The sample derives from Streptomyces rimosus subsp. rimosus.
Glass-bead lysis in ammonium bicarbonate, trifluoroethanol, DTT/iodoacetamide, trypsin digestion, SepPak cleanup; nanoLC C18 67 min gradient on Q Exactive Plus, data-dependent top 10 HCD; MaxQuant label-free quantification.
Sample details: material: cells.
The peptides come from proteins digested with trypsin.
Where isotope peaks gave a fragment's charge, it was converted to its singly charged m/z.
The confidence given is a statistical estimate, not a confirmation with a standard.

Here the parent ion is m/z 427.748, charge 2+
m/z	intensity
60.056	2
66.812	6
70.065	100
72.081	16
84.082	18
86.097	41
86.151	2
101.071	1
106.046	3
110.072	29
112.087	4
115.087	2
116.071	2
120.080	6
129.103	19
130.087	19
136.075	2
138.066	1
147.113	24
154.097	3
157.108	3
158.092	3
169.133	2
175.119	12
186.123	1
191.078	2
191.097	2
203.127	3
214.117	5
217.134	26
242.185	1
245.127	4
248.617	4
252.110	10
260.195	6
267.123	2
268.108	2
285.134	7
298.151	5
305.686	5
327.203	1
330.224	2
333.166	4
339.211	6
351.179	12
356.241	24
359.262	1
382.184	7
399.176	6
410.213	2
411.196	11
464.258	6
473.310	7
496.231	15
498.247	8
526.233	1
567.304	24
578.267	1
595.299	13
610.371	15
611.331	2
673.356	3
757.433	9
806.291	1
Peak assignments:
147.113  y1
260.195  y2
359.262  y3
473.310  y4
610.371  y5
305.686  y5²⁺
757.433  y6
245.127  b2
382.184  b3
496.231  b4
248.617  b4²⁺
595.299  b5
298.151  b5²⁺
129.103  y1-H2O
130.087  y1-NH3
242.185  y2-H2O
578.267  b5-NH3
217.134  a2
567.304  a5
186.123  int. NV-CO
214.117  int. NV
252.110  int. HN
285.134  int. FH
327.203  int. NVI
351.179  int. HNV
399.176  int. FHN
464.258  int. HNVI
498.247  int. FHNV
70.065  imm. P
72.081  imm. V
84.082  imm. K-NH3
86.097  imm. L/I
110.072  imm. H
120.080  imm. F
Putative peptide: PFHNVIK
Match confidence: 99%
PTMs: none
Calculated monoisotopic mass: 853.4810 Da
Bond coverage: 6 of 6
Taxon: Streptomyces rimosus
Measured neutral mass: 853.481 Da
Order not shown by the fragments: none